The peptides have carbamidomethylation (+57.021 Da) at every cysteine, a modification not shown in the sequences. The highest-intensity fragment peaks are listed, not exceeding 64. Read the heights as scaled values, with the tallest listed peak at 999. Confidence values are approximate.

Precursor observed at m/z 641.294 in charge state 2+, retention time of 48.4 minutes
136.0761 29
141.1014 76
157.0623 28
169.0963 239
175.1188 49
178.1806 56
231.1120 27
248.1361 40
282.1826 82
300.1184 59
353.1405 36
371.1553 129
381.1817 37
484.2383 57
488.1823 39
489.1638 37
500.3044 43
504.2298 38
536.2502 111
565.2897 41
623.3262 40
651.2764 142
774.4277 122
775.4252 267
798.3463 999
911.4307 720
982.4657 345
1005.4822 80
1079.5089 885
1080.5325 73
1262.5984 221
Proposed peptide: SDPAIFDMTER
Confidence in the match: 99%
Lower-ranked matches: none found
Modifications: none
Monoisotopic mass: 1280.5707 Da
Matched intensity: 76%
Bonds covered: 7 of 10
Residues whose order the peaks leave open: S1-D2, M8-E10
Annotated peaks:
* 798.35 = y6
* 1079.51 = y9
* 911.43 = y7
* 982.47 = y8
* 169.10 = int PA
* 651.28 = y5
* 371.16 = b4
* 536.25 = y4
* 282.18 = int PAI
* 141.10 = int PA-CO
* 300.12 = b3
* 484.24 = b5
* 175.12 = y1
* 353.14 = b4-H2O

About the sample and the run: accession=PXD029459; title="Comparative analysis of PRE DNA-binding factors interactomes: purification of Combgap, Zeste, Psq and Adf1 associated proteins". The origin of the sample is Drosophila melanogaster. Experimental condition: strain: S2 cells; material: nuclear extract; extract: immunoprecipitation eluate. Digested with trypsin. Spectra from Orbitrap Fusion Lumos.